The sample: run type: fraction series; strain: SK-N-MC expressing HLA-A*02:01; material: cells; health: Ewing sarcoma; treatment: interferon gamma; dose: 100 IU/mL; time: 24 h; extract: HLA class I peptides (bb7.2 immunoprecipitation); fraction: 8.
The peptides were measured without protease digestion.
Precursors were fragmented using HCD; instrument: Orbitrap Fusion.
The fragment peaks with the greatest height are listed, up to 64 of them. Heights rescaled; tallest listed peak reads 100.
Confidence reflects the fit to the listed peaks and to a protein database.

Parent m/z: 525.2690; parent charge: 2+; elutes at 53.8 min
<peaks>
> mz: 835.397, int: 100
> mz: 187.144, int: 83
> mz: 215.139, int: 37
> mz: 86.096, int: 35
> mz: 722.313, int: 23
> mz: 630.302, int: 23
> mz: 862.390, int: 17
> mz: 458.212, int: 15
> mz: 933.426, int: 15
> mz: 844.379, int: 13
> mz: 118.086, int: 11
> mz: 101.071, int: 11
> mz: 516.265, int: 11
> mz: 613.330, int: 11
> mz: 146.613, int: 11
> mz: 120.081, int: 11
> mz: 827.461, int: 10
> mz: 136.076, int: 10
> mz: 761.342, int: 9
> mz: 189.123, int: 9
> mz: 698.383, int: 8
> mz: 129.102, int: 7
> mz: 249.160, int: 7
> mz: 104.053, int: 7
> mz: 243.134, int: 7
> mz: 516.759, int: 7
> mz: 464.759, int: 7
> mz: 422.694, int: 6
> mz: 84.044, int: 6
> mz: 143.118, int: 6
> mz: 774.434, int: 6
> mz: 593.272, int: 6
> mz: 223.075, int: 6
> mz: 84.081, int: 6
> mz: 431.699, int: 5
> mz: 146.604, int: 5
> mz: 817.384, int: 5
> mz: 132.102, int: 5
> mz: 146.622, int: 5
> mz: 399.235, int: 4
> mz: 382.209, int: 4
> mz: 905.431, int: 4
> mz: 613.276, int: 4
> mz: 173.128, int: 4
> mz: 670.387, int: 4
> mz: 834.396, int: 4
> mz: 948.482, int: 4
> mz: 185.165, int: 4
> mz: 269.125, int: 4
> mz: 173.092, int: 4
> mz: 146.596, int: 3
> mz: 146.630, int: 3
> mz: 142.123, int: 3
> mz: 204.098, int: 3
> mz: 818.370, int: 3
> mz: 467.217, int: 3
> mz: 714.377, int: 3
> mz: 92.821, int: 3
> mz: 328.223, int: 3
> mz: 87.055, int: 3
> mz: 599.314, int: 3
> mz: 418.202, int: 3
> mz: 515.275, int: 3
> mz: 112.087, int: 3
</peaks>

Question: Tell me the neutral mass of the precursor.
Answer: A neutral mass of 1048.523 Da follows from (m/z − 1.00728) × 2.

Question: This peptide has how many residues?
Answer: Its length is 9 residues.

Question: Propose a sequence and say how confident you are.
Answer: TLLERVDTC
Posterior probability: 99%

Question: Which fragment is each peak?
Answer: 223.075 = y2, 593.272 = y5, 722.313 = y6, 835.397 = y7, 418.202 = y7++, 948.482 = y8, 215.139 = b2, 328.223 = b3, 827.461 = b7, 464.759 = b8++, 817.384 = y7-H2O, 818.370 = y7-NH3, 187.144 = a2, 516.265 = precursor-H2O++, 516.759 = precursor-NH3++, 243.134 = internal LE, 399.235 = internal LER, 84.044 = imm. E-H2O, 86.096 = imm. L/I, 112.087 = imm. R-NH3
Probably co-isolated: RLMNDMTAV, 2+, precursor 525.76. Ions: 118.086 = y1, 189.123 = y2, 515.275 = b4, 630.302 = b5, 761.342 = b6, 862.390 = b7, 933.426 = b8